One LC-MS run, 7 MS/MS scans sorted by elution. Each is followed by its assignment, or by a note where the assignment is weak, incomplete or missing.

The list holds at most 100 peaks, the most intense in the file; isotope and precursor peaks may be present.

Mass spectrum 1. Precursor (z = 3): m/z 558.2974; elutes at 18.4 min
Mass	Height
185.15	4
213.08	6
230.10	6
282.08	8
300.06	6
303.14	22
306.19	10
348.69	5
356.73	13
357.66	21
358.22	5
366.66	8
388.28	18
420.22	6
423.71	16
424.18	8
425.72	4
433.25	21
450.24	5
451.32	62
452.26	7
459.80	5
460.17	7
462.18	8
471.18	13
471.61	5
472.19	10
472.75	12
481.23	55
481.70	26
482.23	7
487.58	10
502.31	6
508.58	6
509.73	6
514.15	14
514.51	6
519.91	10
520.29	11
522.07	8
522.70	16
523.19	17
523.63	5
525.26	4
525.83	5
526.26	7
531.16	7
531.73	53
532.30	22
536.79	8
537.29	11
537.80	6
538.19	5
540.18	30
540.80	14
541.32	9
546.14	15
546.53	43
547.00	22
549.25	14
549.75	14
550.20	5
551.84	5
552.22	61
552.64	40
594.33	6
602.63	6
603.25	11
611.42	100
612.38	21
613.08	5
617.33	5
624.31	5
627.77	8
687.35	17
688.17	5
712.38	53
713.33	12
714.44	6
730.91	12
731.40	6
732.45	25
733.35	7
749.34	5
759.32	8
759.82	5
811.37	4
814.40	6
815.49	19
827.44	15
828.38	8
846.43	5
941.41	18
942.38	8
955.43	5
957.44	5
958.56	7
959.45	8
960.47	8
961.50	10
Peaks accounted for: a2 at 185.15; b2 at 213.08; b3-H2O at 282.08; b3 at 300.06; y2++ at 306.19; y3++ at 356.73; b5++ at 423.71; y1 at 451.32; y1 13C at 452.26; y5++ at 471.18; b6++ at 481.23; y8+++ at 520.29; b7++ at 531.73; prec-H2O+++ at 552.22; y2-NH3 at 594.33; y2 at 611.42; y2 13C at 612.38; y6++ at 687.35; y3 at 712.38; y3 13C at 713.33; y7++ at 730.91; b4 at 732.45; b4 13C at 733.35; y4 at 827.44; y4 13C at 828.38; b5 at 846.43; y5 at 941.41; y5 13C at 942.38; b6 at 961.50
Peptide call: DPSK[TMTpro]NDTC[Carbamidomethyl]K[TMTpro]
Est. probability: 99%
Runners-up: none
Error: -2.6 ppm
Intensity explained: 47%
Bonds covered: 8 of 8

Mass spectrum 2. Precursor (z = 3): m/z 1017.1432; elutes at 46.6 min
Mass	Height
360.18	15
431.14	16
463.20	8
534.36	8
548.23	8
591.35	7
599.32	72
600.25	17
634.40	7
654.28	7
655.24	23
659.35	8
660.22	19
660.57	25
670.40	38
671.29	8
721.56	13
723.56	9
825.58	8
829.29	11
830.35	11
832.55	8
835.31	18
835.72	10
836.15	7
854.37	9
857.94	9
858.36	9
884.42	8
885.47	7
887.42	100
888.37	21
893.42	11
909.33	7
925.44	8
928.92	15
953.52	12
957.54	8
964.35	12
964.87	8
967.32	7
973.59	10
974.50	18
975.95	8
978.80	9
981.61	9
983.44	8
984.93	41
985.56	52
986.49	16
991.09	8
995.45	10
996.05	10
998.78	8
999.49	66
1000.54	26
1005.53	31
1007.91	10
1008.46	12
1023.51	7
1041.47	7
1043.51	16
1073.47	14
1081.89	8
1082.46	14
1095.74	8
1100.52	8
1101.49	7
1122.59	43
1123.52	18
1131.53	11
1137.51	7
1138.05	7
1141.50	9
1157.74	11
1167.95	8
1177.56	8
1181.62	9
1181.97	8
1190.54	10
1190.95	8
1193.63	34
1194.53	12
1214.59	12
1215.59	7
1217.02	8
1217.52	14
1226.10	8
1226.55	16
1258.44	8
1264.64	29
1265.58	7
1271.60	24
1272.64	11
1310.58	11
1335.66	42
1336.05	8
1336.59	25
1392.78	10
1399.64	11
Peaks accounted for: y4 at 360.18; y5 at 431.14; b2 at 463.20; b3 at 534.36; b4 at 591.35; y7 at 599.32; y7 13C at 600.25; y8 at 670.40; y8 13C at 671.29; y21++ at 829.29; b17++ at 854.37; y22++ at 857.94; y23-H2O++ at 884.42; y10 at 887.42; y10 13C at 888.37; y23++ at 893.42; b8-H3PO4 at 925.44; y24++ at 928.92; y25++ at 964.35; b21++ at 975.95; b23-H3PO4++ at 983.44; prec-H3PO4+++ at 984.93; y11 at 986.49; b8-H2O at 1005.53; b8 at 1023.51; y12 at 1043.51; b10-H3PO4 at 1095.74; y13 at 1100.52; b9 at 1122.59; b9 13C at 1123.52; y29-H2O++ at 1137.51; b26-H3PO4++ at 1141.50; b26++ at 1190.54; b10 at 1193.63; b10 13C at 1194.53; y15 at 1214.59; y15 13C at 1215.59; b27-H2O++ at 1217.02; b27++ at 1226.55; b11 at 1264.64; y16 at 1271.60; y16 13C at 1272.64; b29++ at 1310.58; b12 at 1335.66; b13 at 1392.78; y18 at 1399.64
Peptide call: [TMTpro]-SAAGS[Phospho]PPAVAAAGSGNGAGGGGGVGC[Carbamidomethyl]APAAGAGR
Est. probability: 95%
Runners-up: none
Error: -2.6 ppm
Intensity explained: 56%
Bonds covered: 21 of 33

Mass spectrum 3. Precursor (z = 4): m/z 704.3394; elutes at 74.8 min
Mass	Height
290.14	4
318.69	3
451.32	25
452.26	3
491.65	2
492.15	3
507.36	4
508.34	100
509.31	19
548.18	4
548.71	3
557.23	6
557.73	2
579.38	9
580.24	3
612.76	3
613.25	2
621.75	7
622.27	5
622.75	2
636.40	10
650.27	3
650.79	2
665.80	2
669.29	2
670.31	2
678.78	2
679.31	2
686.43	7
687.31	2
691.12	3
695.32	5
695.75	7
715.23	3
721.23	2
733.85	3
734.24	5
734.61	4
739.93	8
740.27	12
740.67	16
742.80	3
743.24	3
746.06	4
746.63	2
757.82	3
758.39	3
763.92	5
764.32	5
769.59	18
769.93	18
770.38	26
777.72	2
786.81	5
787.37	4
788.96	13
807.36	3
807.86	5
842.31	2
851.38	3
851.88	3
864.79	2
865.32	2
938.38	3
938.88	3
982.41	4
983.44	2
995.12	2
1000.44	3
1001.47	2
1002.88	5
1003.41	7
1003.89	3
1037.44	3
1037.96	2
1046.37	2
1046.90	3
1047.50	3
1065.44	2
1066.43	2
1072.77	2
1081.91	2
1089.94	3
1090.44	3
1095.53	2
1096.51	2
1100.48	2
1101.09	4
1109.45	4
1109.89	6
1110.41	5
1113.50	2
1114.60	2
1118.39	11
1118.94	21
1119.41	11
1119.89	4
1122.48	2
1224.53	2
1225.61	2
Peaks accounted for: y1 at 451.32; y1 13C at 452.26; y2 at 508.34; y2 13C at 509.31; y3 at 579.38; y3 13C at 580.24; y4 at 636.40; b11++ at 650.27; y12++ at 758.39; b14++ at 807.36; y14++ at 851.38; b16++ at 938.38; b8 at 1000.44; b8 13C at 1001.47; b9-H2O at 1095.53; b9 at 1113.50; b9 13C at 1114.60; b20++ at 1118.94; b10-NH3 at 1225.61
Peptide call: EIETYHNLLEGGQEDFESSGAGK[TMTpro]
Est. probability: 99%
Runners-up: none
Error: -1.1 ppm
Intensity explained: 37%
Bonds covered: 9 of 22

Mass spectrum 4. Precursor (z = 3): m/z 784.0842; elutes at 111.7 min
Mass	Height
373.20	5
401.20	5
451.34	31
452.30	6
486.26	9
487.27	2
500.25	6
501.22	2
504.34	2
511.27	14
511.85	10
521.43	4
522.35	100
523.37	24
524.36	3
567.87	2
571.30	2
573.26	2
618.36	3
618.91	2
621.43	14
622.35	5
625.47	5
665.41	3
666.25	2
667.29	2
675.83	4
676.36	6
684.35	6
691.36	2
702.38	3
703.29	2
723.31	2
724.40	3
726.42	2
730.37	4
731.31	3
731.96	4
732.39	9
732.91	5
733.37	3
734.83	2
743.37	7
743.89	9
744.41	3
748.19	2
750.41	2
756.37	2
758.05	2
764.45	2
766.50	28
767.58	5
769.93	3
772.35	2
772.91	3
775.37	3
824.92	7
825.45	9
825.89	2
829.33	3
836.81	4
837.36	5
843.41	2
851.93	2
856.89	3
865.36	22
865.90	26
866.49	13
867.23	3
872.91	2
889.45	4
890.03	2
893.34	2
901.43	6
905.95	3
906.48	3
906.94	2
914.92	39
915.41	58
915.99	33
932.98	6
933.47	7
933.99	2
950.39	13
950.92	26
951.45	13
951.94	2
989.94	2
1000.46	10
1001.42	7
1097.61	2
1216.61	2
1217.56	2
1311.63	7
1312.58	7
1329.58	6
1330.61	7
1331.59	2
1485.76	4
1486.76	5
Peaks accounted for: y7++ at 451.34; b3 at 618.36; b10++ at 724.40; y13++ at 837.36; y14++ at 865.90; y7 at 901.43; y15++ at 915.41; y8 or b15-H2O++ at 1000.46
Peptide call: [TMTpro]-ITVGNDHFC[Carbamidomethyl]VSTPERRR as its M+2 isotope
Est. probability: 60%
Runners-up: none of these (40%)

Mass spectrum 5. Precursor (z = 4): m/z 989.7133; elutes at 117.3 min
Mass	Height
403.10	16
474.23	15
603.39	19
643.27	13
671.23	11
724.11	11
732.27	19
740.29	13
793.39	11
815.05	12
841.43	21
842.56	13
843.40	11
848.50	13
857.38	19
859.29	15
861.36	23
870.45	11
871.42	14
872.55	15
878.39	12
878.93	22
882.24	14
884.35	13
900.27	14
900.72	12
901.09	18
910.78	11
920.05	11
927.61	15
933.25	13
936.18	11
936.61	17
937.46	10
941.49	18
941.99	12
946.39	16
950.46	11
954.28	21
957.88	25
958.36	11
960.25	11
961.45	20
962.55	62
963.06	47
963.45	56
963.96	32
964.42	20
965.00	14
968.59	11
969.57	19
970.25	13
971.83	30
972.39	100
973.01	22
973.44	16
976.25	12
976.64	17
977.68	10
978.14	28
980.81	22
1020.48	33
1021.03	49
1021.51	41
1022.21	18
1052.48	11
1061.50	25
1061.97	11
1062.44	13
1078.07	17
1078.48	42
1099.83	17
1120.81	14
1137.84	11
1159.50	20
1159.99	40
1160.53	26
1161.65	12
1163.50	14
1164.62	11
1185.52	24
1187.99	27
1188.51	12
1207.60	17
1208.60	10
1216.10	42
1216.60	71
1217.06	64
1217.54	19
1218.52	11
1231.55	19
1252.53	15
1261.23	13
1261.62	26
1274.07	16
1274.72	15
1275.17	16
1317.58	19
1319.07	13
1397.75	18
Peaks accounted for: y3 at 403.10; y4 at 474.23; y5 at 603.39; y6 at 732.27; y7 at 861.36; b7 at 976.64; b7 13C at 977.68; b17++ at 1021.03; y9 at 1061.50; b18++ at 1078.48; b19++ at 1159.99; b20++ at 1216.60; y22++ at 1319.07
Peptide call: [TMTpro]-GSLVVTN[Deamidated]GGVEHDLDQIDYIDSC[Carbamidomethyl]TAEEEEAEVR as its M+1 isotope
Est. probability: 75%
Runners-up: none of these (25%)

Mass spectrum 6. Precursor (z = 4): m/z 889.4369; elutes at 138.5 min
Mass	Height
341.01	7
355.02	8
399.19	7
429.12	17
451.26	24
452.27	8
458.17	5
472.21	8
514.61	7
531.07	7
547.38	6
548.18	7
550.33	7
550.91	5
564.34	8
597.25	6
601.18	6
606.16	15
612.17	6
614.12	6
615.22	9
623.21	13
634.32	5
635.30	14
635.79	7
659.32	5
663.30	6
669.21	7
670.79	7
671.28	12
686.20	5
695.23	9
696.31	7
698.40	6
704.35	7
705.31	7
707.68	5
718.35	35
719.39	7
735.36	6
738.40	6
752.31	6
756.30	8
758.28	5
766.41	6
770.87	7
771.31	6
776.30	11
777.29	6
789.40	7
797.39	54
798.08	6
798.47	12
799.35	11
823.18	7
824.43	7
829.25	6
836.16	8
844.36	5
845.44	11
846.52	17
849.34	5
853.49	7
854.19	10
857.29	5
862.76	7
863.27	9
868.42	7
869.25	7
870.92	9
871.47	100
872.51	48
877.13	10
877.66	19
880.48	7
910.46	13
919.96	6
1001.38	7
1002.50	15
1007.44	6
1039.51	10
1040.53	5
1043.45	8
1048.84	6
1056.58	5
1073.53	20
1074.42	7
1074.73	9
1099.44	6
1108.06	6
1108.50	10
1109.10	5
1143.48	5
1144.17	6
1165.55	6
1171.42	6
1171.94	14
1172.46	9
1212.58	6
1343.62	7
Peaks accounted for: y4 at 472.21; b3 at 548.18; b12++ at 635.30; b5 at 718.35; b5 13C at 719.39; y7 at 797.39; b17-H2O++ at 877.13; y8 at 910.46; y18++ at 1007.44; y9 at 1039.51; y9 13C at 1040.53; b22++ at 1108.50; y22++ at 1171.94; b11 at 1212.58
Peptide call: [TMTpro]-EGGAVPAAAALGAEADDDSADGLWELPVEPAER as its M+1 isotope
Est. probability: 90%
Runners-up: none
Intensity explained: 19%
Bonds covered: 10 of 32

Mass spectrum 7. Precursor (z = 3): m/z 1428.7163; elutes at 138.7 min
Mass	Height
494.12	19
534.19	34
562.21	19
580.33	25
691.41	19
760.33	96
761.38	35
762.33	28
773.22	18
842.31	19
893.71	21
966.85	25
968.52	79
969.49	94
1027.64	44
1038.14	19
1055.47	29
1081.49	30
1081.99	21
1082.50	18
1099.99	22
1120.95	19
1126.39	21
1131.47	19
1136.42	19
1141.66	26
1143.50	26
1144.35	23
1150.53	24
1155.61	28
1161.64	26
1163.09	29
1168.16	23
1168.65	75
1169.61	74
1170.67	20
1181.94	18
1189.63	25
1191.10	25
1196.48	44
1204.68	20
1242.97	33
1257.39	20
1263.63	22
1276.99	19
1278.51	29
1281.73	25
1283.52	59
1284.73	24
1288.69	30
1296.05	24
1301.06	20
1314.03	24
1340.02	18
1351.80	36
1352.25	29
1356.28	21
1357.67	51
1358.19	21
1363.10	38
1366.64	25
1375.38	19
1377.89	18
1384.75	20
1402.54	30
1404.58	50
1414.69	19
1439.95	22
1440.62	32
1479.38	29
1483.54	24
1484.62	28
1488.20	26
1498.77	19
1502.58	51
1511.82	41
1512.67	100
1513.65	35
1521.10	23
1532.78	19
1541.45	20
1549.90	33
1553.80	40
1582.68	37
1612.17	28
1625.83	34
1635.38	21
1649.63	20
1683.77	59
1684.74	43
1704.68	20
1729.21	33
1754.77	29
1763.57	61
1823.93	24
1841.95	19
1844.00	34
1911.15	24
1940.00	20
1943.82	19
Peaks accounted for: b3 at 534.19; y2-H2O at 562.21; y2 at 580.33; y3-H2O at 691.41; b5 at 760.33; b5 13C at 761.38; y6 at 968.52; y7 at 1081.49; y8-H2O at 1150.53; y8 at 1168.65; y9 at 1281.73; b10 at 1283.52; y23++ at 1301.06; y11 at 1439.95; b12 at 1511.82; b13 at 1582.68; b14 at 1683.77; b14 13C at 1684.74; b16-H2O at 1823.93; b16 at 1841.95; y35++ at 1911.15
Peptide call: [TMTpro]-ASAPEPPAEEEVATGTTSASDDLEALGTLSLGTTEEK[TMTpro] as its M+1 isotope
Est. probability: 90%
Runners-up: none
Intensity explained: 26%
Bonds covered: 14 of 36

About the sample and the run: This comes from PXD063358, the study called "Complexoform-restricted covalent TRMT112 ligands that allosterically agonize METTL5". Taxonomy: Homo sapiens. Recorded for this sample: strain: Ramos; material: cells; extract: streptavidin enrichment of probe-labelled proteins (protein-directed ABPP); method: TMT multiplex, MS3, Orbitrap; multiplexed conditions: DMSO or competitors FWG-1A, FWG-1B, FWG-2A, FWG-2B (50 µM, 3 h) followed by alkyne probes FWG-3A, FWG-3B, FWG-4A, FWG-4B (10 µM, 1 h); fraction: 04. For digestion, trypsin was used. Which fragmentation method? CID. Fragment masses are of low resolution, good to about 0.5 m/z.